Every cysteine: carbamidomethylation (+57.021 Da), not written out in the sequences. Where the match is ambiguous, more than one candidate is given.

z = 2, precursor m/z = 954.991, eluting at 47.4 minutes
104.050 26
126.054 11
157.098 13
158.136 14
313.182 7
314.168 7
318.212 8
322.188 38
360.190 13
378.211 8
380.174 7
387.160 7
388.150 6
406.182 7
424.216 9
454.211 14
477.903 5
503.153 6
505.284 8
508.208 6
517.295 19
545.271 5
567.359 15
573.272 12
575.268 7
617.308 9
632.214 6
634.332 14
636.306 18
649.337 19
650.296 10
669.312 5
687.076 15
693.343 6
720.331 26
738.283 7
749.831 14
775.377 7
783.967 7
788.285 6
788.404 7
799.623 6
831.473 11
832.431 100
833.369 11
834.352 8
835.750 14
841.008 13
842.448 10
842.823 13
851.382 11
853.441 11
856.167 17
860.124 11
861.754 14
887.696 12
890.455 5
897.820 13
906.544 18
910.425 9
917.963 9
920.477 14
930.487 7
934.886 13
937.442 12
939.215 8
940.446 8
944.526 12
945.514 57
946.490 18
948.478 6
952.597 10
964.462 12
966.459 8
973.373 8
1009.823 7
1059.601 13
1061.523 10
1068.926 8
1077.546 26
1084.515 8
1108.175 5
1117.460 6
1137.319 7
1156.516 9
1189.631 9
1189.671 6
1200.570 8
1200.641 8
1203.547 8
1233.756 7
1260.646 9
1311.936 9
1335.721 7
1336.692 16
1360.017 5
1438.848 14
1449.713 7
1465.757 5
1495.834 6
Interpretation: RGFQEAFQLQLCQKR
Certainty: 25%
Not ruled out: LAMQEFMILPVGAANFR as its M+1 isotope (5%); another sequence or form (70%)
Observed mass: 1907.967 Da
Marked peaks, taking the likeliest candidate:
mz,ion
832.431,y6
945.514,y7
946.490,prec-NH3²⁺
964.462,b8
1077.546,b9

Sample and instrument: Source species: Homo sapiens. Experimental condition: strain: HepaRG; material: differentiated HepaRG cells. The protease here was trypsin. The measurements were made on 6550 iFunnel Q-TOF LC/MS.